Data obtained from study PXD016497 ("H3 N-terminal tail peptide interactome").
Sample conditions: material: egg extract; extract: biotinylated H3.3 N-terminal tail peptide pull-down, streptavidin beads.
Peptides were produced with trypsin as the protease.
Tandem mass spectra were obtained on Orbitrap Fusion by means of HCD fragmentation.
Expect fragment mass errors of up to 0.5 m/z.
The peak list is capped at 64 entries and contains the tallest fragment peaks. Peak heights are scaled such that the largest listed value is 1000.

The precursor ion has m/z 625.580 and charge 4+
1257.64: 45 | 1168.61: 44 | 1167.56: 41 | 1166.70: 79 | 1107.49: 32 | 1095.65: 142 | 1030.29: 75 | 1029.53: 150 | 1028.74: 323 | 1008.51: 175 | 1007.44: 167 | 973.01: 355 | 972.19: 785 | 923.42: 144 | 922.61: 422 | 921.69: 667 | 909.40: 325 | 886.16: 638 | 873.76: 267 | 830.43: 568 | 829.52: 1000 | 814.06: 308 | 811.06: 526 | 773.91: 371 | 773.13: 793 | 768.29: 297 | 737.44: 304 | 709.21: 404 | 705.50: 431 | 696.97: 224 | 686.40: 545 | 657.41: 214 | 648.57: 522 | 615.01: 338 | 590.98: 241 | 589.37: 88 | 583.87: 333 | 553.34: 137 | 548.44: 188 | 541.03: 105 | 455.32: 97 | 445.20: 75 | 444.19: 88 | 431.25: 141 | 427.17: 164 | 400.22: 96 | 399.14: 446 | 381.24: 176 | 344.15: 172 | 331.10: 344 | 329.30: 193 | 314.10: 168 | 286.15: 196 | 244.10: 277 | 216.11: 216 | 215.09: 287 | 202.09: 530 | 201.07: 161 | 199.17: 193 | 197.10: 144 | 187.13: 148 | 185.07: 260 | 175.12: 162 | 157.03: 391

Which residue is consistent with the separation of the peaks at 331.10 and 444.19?
The gap comes to 113.09. The residue that fits is leucine or isoleucine (L/I), residue mass 113.08.

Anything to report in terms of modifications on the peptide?
No, there is none to report.

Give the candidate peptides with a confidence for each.
SNEILTAIIQGMRKEEPSNNVR
Conf.: 99%

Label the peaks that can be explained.
157.03 [y1-H2O]; 175.12 [y1]; 185.07 [b2-NH3]; 202.09 [b2]; 314.10 [b3-NH3]; 331.10 [b3]; 427.17 [b4-NH3]; 444.19 [b4]; 553.34 [y14^3]; 589.37 [y5]; 615.01 [y16^3 or y10^2]; 648.57 [y17^3]; 686.40 [y6]; 705.50 [b13-H2O^2]; 709.21 [y12^2]; 773.13 [y13^2]; 829.52 [y14^2]; 886.16 [y15^2]; 921.69 [y16^2]; 972.19 [y17^2]; 1028.74 [y18^2]

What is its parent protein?
Importin subunit beta (kpnb1, P52297), residues 170 to 191; the same sequence is also encoded elsewhere (other genes: 4).